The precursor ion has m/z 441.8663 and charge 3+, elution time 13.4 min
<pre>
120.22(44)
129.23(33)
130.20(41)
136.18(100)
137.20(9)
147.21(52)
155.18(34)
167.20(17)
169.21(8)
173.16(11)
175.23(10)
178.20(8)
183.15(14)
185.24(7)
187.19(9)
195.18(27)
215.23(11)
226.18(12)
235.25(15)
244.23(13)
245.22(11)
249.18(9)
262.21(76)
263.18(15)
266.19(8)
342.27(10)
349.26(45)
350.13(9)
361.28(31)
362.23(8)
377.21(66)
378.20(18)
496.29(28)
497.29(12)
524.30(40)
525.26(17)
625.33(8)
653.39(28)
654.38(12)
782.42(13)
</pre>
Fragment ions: 147.21 [y1 +K] | 262.21 [y2 +D] | 361.28 [y3 +V] | 524.30 [y4 +Y] | 653.39 [y5 +E] | 782.42 [y6 +E] | 129.23 [y1-H2O] | 244.23 [y2-H2O] | 183.15 [b2-H2O] | 377.21 [b4-H2O] | 173.16 [a2] | 120.22 [immonium F] | 136.18 [immonium Y] | 362.23 [y3 isotope] | 378.20 [b4-H2O isotope] | 525.26 [y4 isotope] | 654.38 [y5 isotope]
Possible identities:
1) EAGHFEEYVDK, 99%
Mods: none | Elemental formula: C59H82N14O21 | Theoretical neutral mass: 1322.5779 Da | Mass error: -0.6 ppm | Bonds covered: 6 of 10 | Protein match: Protein disulfide-isomerase (LOC551435, A0A7M7SQD3) | Species: Apis mellifera | Stretches of unproven order: E1-F5

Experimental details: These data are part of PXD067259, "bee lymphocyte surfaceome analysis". Sampled organism(s): Apis mellifera. For digestion, trypsin was used. Run on Orbitrap Exploris 240, fragmented with HCD. The fragment scans are low resolution (about ±0.5 m/z).